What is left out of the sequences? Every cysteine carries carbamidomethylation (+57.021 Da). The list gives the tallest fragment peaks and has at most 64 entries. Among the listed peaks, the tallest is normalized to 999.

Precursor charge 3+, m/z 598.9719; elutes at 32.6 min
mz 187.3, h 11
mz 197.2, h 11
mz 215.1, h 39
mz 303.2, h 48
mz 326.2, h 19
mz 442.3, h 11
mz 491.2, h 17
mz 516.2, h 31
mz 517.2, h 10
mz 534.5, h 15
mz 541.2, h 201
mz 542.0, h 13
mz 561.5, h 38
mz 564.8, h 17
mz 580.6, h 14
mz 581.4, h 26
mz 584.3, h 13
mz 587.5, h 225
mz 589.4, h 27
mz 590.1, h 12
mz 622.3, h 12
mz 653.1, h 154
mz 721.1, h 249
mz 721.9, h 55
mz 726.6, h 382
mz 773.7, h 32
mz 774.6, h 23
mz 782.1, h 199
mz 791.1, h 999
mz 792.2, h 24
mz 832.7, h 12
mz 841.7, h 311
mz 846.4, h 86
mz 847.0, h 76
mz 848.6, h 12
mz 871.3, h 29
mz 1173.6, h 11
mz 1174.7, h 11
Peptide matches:
1) ITEFMPLDTVTEDKR, 99%
PTMs: none; Error: +3.9 ppm; Share of listed intensity explained: 69%; Bond coverage: 6 of 14
Marked peaks: y13^2 = 791.1; y12^2 = 726.6; y14^2 = 841.7; y10^2 = 587.5; y13-18^2 = 782.1; y11^2 = 653.1; y2 = 303.2; b2 = 215.1; y14^3 = 561.5; y10 = 1173.6

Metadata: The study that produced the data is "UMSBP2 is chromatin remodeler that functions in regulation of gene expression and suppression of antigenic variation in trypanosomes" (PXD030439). Source species: Trypanosoma brucei. Protein digestion was performed with trypsin. Fragmentation by CID; spectra measured on LTQ Orbitrap. MS2 resolution: low (0.5 m/z tolerance).